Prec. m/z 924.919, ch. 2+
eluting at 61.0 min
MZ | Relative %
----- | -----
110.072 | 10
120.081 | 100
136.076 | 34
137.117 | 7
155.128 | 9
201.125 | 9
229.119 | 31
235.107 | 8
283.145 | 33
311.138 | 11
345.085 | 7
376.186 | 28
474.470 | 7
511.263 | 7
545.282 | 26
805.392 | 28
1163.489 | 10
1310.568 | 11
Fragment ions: y1 +K[Label:13C(6)15N(2)] = 155.128; y4 +FEN = 545.282; y6 +PY = 805.392; y9 +DEN = 1163.489; y10 +F = 1310.568; b2 +ID = 229.119; b3 +F = 376.186; y1-H2O = 137.117; a2 = 201.125; int FY-CO = 283.145; int FY = 311.138; F immonium = 120.081; Y immonium = 136.076
Top hit: IDFYFDENPYFENK[Label:13C(6)15N(2)], probability 99%
Chemical formula: C82[13C]6H113N15[15N]2O27
Calculated mass: 1847.8134 Da
Intensity explained: 90%
Cleavages seen: 7 of 13
Observed mass: 1847.823 Da
Stretches of unproven order: I1-D2, D6-N8, P9-Y10, F11-N13

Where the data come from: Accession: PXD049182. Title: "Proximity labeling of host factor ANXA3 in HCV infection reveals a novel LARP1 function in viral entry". Experimental condition: organism: Homo sapiens; hepatitis C virus; strain: Huh7.5; material: cell lysate streptavidin pull-down; extract: biotinylated proteins, streptavidin enrichment, in-gel trypsin digest. The digest was prepared with trypsin. Fragment spectra were generated by HCD and measured on Q Exactive.